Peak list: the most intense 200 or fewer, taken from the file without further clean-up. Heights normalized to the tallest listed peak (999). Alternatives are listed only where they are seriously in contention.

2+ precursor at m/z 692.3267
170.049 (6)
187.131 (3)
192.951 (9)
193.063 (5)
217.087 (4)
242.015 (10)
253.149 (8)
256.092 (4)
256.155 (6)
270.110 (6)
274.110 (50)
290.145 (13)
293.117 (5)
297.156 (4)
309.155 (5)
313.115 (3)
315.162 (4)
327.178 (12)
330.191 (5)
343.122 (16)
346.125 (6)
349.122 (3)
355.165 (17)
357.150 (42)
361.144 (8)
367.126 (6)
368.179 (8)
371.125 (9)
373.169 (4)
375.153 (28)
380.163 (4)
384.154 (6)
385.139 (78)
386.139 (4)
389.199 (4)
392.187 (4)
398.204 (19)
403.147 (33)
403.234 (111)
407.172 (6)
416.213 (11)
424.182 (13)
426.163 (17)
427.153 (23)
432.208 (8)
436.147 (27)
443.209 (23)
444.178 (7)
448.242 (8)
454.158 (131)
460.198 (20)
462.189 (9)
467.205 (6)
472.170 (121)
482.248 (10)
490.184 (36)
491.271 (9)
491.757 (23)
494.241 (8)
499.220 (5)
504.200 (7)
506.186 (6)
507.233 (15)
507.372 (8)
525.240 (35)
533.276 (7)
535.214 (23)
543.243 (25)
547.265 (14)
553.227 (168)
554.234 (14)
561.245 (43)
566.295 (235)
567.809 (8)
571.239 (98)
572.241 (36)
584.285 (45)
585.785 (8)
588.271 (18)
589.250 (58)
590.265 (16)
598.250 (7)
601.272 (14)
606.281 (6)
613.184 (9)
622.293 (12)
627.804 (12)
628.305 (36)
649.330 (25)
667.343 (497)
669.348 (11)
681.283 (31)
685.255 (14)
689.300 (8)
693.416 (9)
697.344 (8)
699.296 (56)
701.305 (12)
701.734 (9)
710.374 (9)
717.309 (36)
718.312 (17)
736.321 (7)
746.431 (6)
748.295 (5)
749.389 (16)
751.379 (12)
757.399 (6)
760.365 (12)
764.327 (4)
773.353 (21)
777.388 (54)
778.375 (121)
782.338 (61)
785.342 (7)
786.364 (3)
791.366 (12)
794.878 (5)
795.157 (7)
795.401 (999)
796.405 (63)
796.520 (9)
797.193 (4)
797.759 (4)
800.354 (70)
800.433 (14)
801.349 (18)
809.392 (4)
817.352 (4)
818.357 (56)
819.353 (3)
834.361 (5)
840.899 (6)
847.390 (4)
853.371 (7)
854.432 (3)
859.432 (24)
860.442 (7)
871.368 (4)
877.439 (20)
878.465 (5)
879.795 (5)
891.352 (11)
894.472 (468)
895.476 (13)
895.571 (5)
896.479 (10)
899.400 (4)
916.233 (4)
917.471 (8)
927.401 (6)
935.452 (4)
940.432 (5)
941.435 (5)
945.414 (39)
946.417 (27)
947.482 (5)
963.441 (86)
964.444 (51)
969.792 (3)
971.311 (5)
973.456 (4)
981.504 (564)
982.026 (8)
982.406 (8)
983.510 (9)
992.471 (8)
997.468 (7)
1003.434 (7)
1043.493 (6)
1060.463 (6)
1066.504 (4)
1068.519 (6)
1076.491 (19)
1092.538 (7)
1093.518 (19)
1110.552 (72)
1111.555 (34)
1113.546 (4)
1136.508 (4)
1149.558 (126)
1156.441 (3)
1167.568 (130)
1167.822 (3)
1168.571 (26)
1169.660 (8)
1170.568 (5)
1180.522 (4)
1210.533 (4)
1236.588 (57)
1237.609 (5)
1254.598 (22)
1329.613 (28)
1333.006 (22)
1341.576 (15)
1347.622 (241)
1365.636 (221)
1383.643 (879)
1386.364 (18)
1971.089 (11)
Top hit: Q(deam)SGESVQTYLDR
Conf.: 99%
Elemental formula: C57H90N16O24
Monoisotopic mass: 1382.6314 Da
Error: +5.4 ppm
Intensity explained: 69%
Bond coverage: 10 of 11
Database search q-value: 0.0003
Precursor neutral mass: 1382.639 Da
Annotated peaks:
256.092  b3-H2O
290.145  y2
375.153  a4
385.139  b4-H2O
386.139  b4-H2O isotope
389.199  y6-H2O++
398.204  y6++
403.147  b4
403.234  y3
416.213  int. SVQT
472.170  b5-H2O
482.248  y8-H2O++
490.184  b5
547.265  y9-NH3++
566.295  y4
571.239  b6-H2O
572.241  b6-H2O isotope
584.285  y10++
589.250  b6
627.804  y11++
649.330  y5-H2O
667.343  y5
699.296  b7-H2O
717.309  b7
718.312  b7 isotope
777.388  y6-H2O
778.375  y6-NH3
795.401  y6
796.405  y6 isotope
800.354  b8-H2O
818.357  b8
819.353  b8 isotope
877.439  y7-NH3
894.472  y7
895.476  y7 isotope
896.479  y7 2nd isotope
981.504  y8
1076.491  b10-H2O
1092.538  y9-H2O
1093.518  y9-NH3
1110.552  y9
1111.555  y9 isotope
1149.558  y10-H2O
1167.568  y10
1168.571  y10 isotope
1236.588  y11-H2O
1254.598  y11
1383.643  precursor

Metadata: Sample: Phytophthora nicotianae. The sample: material: zoospore flagella membrane fraction; time: zoospore stage; medium: V8 liquid medium, then 2% water agar for 7 days, zoospores released in water; extract: membrane-enriched (Mem-PER), SDS-PAGE gel band in-gel tryptic digest. Enzyme used for proteolysis: trypsin. The instrument used was timsTOF Pro.